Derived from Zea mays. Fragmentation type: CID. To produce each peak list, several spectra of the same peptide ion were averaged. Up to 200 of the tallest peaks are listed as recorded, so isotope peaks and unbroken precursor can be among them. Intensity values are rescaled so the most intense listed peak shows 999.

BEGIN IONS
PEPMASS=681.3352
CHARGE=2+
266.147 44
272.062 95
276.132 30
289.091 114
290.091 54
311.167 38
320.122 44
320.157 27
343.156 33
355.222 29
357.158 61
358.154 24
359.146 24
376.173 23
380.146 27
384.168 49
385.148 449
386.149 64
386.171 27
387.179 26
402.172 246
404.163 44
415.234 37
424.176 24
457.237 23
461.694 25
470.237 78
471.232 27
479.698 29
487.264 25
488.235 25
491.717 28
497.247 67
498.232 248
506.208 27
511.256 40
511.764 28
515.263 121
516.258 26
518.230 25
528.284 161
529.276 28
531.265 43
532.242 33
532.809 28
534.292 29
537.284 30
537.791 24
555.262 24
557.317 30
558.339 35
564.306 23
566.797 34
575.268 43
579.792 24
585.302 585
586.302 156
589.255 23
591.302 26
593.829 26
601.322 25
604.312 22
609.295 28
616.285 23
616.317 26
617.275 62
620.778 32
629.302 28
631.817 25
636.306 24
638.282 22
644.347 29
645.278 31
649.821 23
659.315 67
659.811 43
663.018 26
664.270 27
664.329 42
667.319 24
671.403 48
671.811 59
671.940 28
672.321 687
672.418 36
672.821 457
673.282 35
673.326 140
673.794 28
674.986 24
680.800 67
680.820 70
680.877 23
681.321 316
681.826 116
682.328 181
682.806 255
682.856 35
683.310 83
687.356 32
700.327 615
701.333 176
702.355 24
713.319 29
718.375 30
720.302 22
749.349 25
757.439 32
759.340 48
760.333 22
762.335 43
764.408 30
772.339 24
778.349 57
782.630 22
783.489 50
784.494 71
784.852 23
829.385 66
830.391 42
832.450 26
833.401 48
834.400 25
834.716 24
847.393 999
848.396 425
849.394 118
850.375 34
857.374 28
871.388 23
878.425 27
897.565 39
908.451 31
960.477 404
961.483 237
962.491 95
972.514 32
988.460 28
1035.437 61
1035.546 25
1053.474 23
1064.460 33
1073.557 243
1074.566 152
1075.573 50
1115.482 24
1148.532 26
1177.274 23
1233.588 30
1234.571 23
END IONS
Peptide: QC[Carbamidomethyl]LIFDGPGAGAR, probability 99%
Theoretical neutral mass: 1360.6558 Da | Matched intensity: 68% | Bond coverage: 7 of 12 | Protein match: Oil body-associated protein 1A (OBAP1A, B4FFZ9) | Protein's organism: Zea mays
Fragment ions:
y(9)	847.39
prec-H2O++	672.32
y(8)	700.33
y(7)	585.30
prec-H2O++ iso1	672.82
b(3)-NH3	385.15
y(9) iso1	848.40
y(10)	960.48
prec++	681.32
b(4)-NH3	498.23
b(3)	402.17
y(11)	1073.56
y(10) iso1	961.48
prec++ iso2	682.33
y(8) iso1	701.33
y(6)	528.28
y(7) iso1	586.30
y(11) iso1	1074.57
prec-H2O++ iso2	673.33
b(4)	515.26
y(9) iso2	849.39
prec++ iso1	681.83
b(2)	289.09
y(10) iso2	962.49
b(2)-NH3	272.06
b(4)-H2O	497.25
y(9)-H2O	829.39
b(3)-NH3 iso1	386.15
y(11) iso2	1075.57
b(3)-H2O	384.17
b(6)-H2O	759.34
int(FDG)	320.12
y(9)-H2O iso1	830.39
y(6)-NH3	511.26
y(12)	1233.59
y(11)++	537.28
b(4) iso1	516.26
a(4)	487.26
y(11)++ iso1	537.79
y(12) iso1	1234.57
b(6)-H2O iso1	760.33